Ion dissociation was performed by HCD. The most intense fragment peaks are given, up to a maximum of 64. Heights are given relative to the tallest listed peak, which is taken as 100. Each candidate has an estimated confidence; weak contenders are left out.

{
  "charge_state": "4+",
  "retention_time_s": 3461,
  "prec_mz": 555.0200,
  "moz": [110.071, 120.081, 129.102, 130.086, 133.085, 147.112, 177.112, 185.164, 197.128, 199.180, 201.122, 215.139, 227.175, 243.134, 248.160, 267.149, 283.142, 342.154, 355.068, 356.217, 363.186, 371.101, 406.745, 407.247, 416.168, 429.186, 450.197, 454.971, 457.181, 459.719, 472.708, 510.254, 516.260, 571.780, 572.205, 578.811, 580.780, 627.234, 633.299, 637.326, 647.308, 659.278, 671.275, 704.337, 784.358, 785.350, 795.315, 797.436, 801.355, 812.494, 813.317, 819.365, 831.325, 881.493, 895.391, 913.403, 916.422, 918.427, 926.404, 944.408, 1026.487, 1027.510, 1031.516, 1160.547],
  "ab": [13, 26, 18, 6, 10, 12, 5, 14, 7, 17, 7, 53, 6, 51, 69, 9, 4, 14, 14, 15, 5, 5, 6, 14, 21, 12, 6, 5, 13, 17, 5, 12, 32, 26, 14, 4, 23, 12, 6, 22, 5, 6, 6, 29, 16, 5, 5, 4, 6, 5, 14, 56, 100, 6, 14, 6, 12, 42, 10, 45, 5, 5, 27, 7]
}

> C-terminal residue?
It is lysine (K).

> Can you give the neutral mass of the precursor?
Using (m/z − 1.00728) × 4, the mass is 2216.051 Da.

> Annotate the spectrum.
b8	831.325
y2	248.160
y7	819.365
internal LE-CO	215.139
internal LE	243.134
b9	944.408
y8	918.427
y9^2	516.260
y6	704.337
y9	1031.516
F immonium	120.081
y10-H2O^2	571.780
y10^2	580.780
y11^2	637.326
b8^2	416.168
y1-H2O	129.102
internal IL-CO	199.180
y8^2	459.719
internal ILE	356.217
b3	342.154
b8-H2O	813.317
H immonium	110.071
internal DGHF	457.181
y4	510.254
b4	429.186
y1	147.112
b9-H2O	926.404
y10	1160.547
b6	659.278
y1-NH3	130.086
y7-H2O	801.355
internal IL	227.175
y5	647.308
y3	363.186
b9^2	472.708
y19-H2O^2	1026.487

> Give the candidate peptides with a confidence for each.
#1 FGHSTEGDILELVDGHFDTK	very high, 99%

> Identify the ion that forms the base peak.
m/z 831.325 is b8: the first 8 residues (FGHSTEGD), charge 1+.

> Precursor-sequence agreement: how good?
By calculation the m/z is 555.0169, which means an error of +5.5 ppm.